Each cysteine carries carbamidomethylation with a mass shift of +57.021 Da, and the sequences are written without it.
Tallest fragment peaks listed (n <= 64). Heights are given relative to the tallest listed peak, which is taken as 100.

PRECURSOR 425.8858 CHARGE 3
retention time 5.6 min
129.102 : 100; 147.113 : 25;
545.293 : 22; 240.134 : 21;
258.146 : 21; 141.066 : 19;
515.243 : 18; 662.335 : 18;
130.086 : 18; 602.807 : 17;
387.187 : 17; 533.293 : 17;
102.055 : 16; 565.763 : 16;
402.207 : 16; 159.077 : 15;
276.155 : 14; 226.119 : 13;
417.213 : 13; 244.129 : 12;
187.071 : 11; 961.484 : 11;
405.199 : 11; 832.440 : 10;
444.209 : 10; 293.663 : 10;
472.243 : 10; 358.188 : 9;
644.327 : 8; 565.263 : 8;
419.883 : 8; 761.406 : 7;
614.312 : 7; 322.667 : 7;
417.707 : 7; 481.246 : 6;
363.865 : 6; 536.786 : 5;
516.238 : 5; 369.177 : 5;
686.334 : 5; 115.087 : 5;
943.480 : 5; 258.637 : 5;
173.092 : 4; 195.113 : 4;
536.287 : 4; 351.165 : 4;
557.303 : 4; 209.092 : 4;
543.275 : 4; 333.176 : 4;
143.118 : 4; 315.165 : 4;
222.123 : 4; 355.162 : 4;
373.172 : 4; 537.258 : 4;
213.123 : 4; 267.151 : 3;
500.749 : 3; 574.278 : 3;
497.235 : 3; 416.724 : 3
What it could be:
1. ADKEAVEKEEK, probability 99%
Calculated mass: 1274.6354 Da
Precursor error: +0.1 ppm
Explained intensity: 73%
Bonds covered: 10 of 10
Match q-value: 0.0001
Annotation: 102.055 is immonium E | 129.102 is y1-H2O | 130.086 is y1-NH3 | 147.113 is y1 | 159.077 is a2 | 187.071 is b2 | 244.129 is int DK | 258.146 is y2-H2O | 258.637 is y4-NH3 2+ | 267.151 is y4 2+ | 276.155 is y2 | 315.165 is b3 | 322.667 is y5-H2O 2+ | 355.162 is int DKE-H2O | 363.865 is y9 3+ | 373.172 is int DKE | 387.187 is y3-H2O | 402.207 is y10 3+ | 405.199 is y3 | 416.724 is y7 2+ | 419.883 is p-H2O 3+ | 444.209 is b4 | 472.243 is y8-H2O 2+ | 481.246 is y8 2+ | 497.235 is b5-H2O | 500.749 is b9 2+ | 515.243 is b5 | 533.293 is y4 | 536.287 is y9-H2O 2+ | 536.786 is y9-H2O 2+ M+1 | 545.293 is y9 2+ | 602.807 is y10 2+ | 614.312 is b6 | 644.327 is y5-H2O | 662.335 is y5 | 761.406 is y6 | 832.440 is y7 | 943.480 is y8-H2O | 961.484 is y8

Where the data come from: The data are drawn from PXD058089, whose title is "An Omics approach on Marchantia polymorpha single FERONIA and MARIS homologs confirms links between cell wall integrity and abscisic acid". Species sampled: Marchantia polymorpha. Recorded for this sample: run type: fraction series; material: thallus with rhizoids; pooled conditions: Tak-1, Tak-2, Mpfer-1, Mpmri-1; extract: strong cation exchange fractionation; fraction: SCX fraction 7. Digestion was done with trypsin. Fragmentation by HCD; spectra measured on Q Exactive Plus.